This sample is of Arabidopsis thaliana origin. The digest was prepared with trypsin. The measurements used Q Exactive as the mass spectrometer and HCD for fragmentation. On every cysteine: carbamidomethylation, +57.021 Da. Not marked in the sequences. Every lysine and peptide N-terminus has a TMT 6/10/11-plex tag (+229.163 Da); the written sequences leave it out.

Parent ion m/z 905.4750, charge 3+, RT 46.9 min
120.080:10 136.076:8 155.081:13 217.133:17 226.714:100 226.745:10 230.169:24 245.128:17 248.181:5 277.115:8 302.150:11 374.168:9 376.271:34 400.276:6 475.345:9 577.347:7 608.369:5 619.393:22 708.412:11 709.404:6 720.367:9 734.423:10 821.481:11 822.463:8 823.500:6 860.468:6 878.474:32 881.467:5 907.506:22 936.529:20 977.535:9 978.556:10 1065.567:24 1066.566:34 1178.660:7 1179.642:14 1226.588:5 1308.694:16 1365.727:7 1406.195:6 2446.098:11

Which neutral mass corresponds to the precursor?
2713.403 Da, the result of (m/z minus 1.00728) times 3.

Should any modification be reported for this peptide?
No, nothing to report.

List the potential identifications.
LTYTLDEIEGPFEVGSDGSVK
ID confidence: 0.99

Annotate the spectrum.
376.271  y1
475.345  y2
619.393  y4
734.423  y5
878.474  y7
977.535  y8
708.412  b4
821.481  b5
936.529  b6
1065.567  b7
1178.660  b8
860.468  y7-H2O
302.150  internal GPF
374.168  internal PFE
120.080  immonium F
136.076  immonium Y
230.169  tag ion
709.404  b4 M+1

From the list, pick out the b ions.
b4, b5, b6, b7 and b8.

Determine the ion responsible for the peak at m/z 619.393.
The peak at m/z 619.393 belongs to y4, i.e. the last 4 residues (GSVK), charge 1+.

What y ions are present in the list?
y1, y2, y4, y5, y7 and y8.

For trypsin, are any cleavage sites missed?
None.